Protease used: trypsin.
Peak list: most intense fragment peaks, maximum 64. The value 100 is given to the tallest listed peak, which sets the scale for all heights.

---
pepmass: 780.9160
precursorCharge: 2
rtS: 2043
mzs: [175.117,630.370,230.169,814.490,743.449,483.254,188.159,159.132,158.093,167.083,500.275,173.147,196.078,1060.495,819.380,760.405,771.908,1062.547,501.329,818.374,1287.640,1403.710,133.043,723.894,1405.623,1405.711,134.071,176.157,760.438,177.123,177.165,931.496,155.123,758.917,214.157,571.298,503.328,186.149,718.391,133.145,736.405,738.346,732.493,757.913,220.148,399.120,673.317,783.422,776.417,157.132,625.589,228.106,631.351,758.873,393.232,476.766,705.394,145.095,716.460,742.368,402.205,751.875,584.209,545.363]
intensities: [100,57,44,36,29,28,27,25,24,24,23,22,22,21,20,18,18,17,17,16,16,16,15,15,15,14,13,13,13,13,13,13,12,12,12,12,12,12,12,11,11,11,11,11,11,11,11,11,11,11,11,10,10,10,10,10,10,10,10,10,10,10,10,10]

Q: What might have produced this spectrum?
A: [TMT6plex]-SALELAC[Carbamidomethyl]SPEVR
Conf.: high

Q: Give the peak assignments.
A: 133.04 = C(cam) immonium, 158.09 = y1-NH3+, 175.12 = y1+, 230.17 = tag ion, 483.25 = y4-NH3+, 500.28 = y4+, 501.33 = b3+, 630.37 = b4+, 743.45 = b5+, 771.91 = precursor-H2O++, 814.49 = b6+, 818.37 = y7+, 1060.50 = y9+, 1287.64 = b10+

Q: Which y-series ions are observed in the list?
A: y1, y4, y7 and y9.

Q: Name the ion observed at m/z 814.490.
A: Peak at m/z 814.490, assigned b6+: the first 6 residues (SALELA), charge 1+.

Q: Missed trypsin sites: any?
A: Missed cleavages: none.

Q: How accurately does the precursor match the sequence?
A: Calculated m/z: 780.9163; error: -0.4 ppm.